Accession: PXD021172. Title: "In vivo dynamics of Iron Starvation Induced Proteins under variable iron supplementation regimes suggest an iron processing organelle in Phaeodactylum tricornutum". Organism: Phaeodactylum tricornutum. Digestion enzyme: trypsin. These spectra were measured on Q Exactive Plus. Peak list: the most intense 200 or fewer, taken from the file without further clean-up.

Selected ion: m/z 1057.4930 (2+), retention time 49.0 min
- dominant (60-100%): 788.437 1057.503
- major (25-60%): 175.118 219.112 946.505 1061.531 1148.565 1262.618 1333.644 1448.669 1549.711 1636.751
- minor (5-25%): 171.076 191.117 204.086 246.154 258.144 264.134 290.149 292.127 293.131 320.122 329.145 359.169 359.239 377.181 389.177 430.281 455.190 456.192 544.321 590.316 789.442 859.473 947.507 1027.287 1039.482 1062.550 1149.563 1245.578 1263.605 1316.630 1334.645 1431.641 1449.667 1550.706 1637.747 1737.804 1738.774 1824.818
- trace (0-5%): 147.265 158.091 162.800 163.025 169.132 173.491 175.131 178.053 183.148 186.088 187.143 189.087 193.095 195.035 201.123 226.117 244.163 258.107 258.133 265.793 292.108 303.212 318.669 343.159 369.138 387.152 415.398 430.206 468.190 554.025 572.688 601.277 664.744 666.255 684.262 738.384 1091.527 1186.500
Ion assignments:
* 788.437 = y7
* 946.505 = y9
* 1262.618 = y12
* 1148.565 = y11
* 1636.751 = y16
* 1333.644 = y13
* 219.112 = b2
* 1448.669 = y14
* 175.118 = y1
* 1549.711 = y15
* 1061.531 = y10
* 1637.747 = y16 M+1
* 290.149 = b3
* 789.442 = y7 M+1
* 1334.645 = y13 M+1
* 191.117 = a2
* 1737.804 = y17
* 859.473 = y8
* 544.321 = y5
* 947.507 = y9 M+1
* 1550.706 = y15 M+1
* 1449.667 = y14 M+1
* 1824.818 = y18
* 246.154 = y2
* 377.181 = b4
* 359.239 = y3
* 359.169 = b4-H2O
* 1149.563 = y11 M+1
* 1431.641 = y14-NH3
* 171.076 = internal ST-H2O
* 1316.630 = y13-NH3
* 1245.578 = y12-NH3
* 430.206 = internal APFN
* 186.088 = internal AN
* 189.087 = internal ST
* 158.091 = y1-NH3
Proposed sequence: FAASTSTDANSDSAPFNALAR
P(correct): 99%
Elemental formula: C89H136N26O34 | Mass error: +0.1 ppm | Explained intensity: 65% | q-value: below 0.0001 | Species: Phaeodactylum tricornutum | Measured neutral mass: 2112.971 Da